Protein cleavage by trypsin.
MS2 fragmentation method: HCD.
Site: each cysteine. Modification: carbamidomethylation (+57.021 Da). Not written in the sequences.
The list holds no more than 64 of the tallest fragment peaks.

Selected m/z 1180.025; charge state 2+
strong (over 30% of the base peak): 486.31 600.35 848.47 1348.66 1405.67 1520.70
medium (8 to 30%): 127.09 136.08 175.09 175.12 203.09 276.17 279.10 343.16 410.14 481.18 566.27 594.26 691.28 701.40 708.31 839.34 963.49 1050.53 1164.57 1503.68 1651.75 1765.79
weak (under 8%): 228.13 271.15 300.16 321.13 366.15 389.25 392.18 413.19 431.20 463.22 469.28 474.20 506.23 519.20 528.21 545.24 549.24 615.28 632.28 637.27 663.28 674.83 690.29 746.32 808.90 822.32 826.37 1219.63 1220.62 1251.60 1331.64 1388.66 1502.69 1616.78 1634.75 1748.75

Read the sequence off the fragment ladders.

The precursor m/z of 1180.025 at charge 2+ translates to a neutral mass of 2358.035 Da.

y ions: C-terminus first, starting mass water plus a proton (19.018):
y1 175.12: +156.10 = R
y2 276.17: +101.05 = T
y3 389.25: +113.08 = L/I
y4 486.31: +97.06 = P
y5 600.35: +114.04 = N
y6 701.40: +101.05 = T
y7 848.47: +147.07 = F
y8 963.49: +115.02 = D
y9 1050.53: +87.04 = S
y10 1164.57: +114.04 = N
y11 1251.60: +87.03 = S
y12 1348.66: +97.06 = P
y13 1405.67: +57.01 = G
y14 1520.70: +115.03 = a mass that would fit D
y15 1651.75: +131.05 = M
y16 1765.79: +114.04 = N
End of the y ladder to MH+: 593.25 = a gap, not read here

With a proton (1.007) as the starting point, the b ladder from the N-terminus reads:
b2 203.09: +202.08 = a gap that may be A + M, or T + T (this step gives no order)
b3 366.15: +163.06 = Y
b4 481.18: +115.03 = D
b5 594.26: +113.08 = L/I
b6 708.31: +114.05 = N
b7 839.34: +131.03 = M

From these steps alone: [202.08]YDLNM[115.03]GPSNSDFTNPLTR. L = Leu or Ile.

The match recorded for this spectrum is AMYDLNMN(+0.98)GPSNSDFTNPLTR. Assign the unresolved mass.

- AM: calculated 202.078, observed 202.08
- N(+0.98): calculated 115.027, observed 115.03
Calculated mass 2358.026 Da; observed 2358.035 Da.

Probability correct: 99%
Peak labels: [(175.12, "y1"), (276.17, "y2"), (389.25, "y3"), (486.31, "y4"), (600.35, "y5"), (701.40, "y6"), (848.47, "y7"), (963.49, "y8"), (1050.53, "y9"), (1164.57, "y10"), (1251.60, "y11"), (1348.66, "y12"), (674.83, "y12++"), (1405.67, "y13"), (1520.70, "y14"), (1651.75, "y15"), (826.37, "y15++"), (1765.79, "y16"), (203.09, "b2"), (366.15, "b3"), (481.18, "b4"), (594.26, "b5"), (708.31, "b6"), (839.34, "b7"), (469.28, "y4-NH3"), (1331.64, "y12-NH3"), (1502.69, "y14-H2O"), (1503.68, "y14-NH3"), (1748.75, "y16-NH3"), (690.29, "b6-H2O"), (691.28, "b6-NH3"), (822.32, "b7-NH3"), (175.09, "a2"), (566.27, "a5"), (228.13, "int. LN"), (279.10, "int. YD"), (343.16, "int. DLN"), (392.18, "int. YDL"), (410.14, "int. MYD"), (474.20, "int. DLNM"), (506.23, "int. YDLN"), (136.08, "immonium Y")]